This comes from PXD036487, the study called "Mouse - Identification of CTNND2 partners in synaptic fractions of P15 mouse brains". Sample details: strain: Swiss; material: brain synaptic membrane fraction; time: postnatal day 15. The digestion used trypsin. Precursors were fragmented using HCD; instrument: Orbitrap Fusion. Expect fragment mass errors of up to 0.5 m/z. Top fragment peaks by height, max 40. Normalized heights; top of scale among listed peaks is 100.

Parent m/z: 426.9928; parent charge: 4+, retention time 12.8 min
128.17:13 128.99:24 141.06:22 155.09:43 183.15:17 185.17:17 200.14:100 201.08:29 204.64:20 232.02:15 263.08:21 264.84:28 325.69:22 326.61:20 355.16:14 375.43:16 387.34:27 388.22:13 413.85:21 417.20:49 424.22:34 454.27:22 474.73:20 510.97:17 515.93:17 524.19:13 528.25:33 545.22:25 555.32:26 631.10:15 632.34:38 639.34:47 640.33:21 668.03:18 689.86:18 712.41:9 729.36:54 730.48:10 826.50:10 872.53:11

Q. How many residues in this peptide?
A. Residue count: 16.

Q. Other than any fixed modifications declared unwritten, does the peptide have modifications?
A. No, none.

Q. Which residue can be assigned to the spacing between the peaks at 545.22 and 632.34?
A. The peaks are 87.12 apart, matching serine (S) with residue mass 87.03.

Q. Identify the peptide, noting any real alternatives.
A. NIVTPRTPPPSQGKGR
How sure: 99%

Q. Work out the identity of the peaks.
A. 200.14 [a2], 232.02 [y2], 413.85 [y8++], 417.20 [y4], 528.25 [b10-H2O++ or y5-NH3], 545.22 [y5], 632.34 [y6], 639.34 [y12++], 689.86 [y13++], 712.41 [y7-NH3], 729.36 [y7], 730.48 [y7 iso1], 826.50 [y8]

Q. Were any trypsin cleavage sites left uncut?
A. n = 2; after R6 and K14.